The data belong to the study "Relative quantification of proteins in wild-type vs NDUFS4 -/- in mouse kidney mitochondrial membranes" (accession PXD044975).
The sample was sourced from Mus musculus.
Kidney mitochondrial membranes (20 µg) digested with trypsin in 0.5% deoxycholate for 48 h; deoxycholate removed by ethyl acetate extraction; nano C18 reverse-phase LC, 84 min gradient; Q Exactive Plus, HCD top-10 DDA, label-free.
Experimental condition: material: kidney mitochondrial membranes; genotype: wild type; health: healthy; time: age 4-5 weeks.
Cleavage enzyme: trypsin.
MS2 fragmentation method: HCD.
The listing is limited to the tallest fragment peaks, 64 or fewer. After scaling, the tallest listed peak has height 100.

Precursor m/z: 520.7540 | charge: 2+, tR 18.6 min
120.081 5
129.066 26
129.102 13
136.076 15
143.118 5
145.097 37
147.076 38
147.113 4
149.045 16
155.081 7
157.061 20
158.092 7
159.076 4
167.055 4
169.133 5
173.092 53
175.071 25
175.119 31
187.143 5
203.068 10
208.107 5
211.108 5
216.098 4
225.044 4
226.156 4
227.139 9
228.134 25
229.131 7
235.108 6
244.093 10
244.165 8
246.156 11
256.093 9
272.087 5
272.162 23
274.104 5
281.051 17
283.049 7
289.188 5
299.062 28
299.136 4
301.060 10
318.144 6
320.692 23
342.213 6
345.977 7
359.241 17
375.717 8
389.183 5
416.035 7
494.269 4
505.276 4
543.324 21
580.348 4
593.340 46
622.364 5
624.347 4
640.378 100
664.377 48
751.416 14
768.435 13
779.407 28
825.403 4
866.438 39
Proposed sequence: SSSDAAYLAR
Confidence: confident
Elemental formula: C43H69N13O17 | Explained intensity: 38% | Cleavages seen: 7 of 9 | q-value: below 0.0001 | Protein match: 3-ketoacyl-CoA thiolase, mitochondrial (Acaa2, Q8BWT1) | Neutral mass: 1039.493 Da | Cleavage: one end was not made by the enzyme | Residues the ladder does not order: A6-Y7
Fragment matches: y6 (664.377); y5 (593.340); y8 (866.438); a2 (147.076); y1 (175.119); y7 (779.407); b2 (175.071); b2-H2O (157.061); y3 (359.241); imm. Y (136.076); y2 (246.156); b3-H2O (244.093); int(SDA-H2O) (256.093); y2-NH3 (229.131); y1-NH3 (158.092); y3-NH3 (342.213); int(SDA) (274.104); y4-NH3 (505.276)